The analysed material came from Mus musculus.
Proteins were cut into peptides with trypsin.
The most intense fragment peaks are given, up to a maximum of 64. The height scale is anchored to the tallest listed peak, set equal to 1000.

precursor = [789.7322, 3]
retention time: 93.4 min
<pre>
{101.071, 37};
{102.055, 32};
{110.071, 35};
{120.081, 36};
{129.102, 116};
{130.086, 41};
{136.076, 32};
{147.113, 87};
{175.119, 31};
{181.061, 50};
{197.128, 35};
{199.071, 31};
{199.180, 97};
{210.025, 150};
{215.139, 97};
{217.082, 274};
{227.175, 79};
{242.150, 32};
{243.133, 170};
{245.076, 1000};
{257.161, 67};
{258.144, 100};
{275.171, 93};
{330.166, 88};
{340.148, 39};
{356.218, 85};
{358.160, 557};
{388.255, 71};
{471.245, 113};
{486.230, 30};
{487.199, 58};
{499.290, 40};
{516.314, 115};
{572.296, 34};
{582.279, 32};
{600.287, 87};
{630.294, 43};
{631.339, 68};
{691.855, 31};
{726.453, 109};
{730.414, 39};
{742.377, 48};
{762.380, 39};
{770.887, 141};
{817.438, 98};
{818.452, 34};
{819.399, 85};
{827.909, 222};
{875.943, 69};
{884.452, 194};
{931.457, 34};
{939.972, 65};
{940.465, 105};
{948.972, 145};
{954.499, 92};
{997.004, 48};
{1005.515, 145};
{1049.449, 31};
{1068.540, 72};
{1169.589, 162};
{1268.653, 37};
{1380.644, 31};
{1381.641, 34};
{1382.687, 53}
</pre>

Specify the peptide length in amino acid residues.
21 residues long.

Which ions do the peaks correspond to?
{"immonium Q": 101.071, "immonium E": 102.055, "immonium H": 110.071, "y1-H2O+": 129.102, "y1-NH3+": 130.086, "y1+": 147.113, "int IL-CO": 199.180, "int EI-CO": 215.139, "a2+": 217.082, "int IL": 227.175, "int QL": 242.150, "int EI": 243.133, "b2+": 245.076, "y2-H2O+": 257.161, "y2-NH3+": 258.144, "y2+": 275.171, "a3+": 330.166, "b3-H2O+": 340.148, "int EIL": 356.218, "b3+": 358.160, "y3+": 388.255, "b4+": 471.245, "y4-NH3+": 499.290, "y4+": 516.314, "a5+": 572.296, "b5-H2O+": 582.279, "b5+": 600.287, "y5+": 631.339, "y12++": 691.855, "y6+": 730.414, "y13++": 742.377, "y14-NH3++": 762.380, "y14++": 770.887, "y7+": 817.438, "y15++": 827.909, "y16-NH3++": 875.943, "y17-H2O++": 939.972, "y17-NH3++": 940.465, "y17++": 948.972, "y8+": 954.499, "y18-NH3++": 997.004, "y18++": 1005.515, "y9+": 1068.540, "y10+": 1169.589, "y11+": 1268.653}

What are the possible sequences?
DEILEINGTNVTNHSVDQLQK
Confidence: 99%

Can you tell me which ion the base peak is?
At m/z 245.076: b2+, corresponding to the first 2 residues (DE), charge 1+.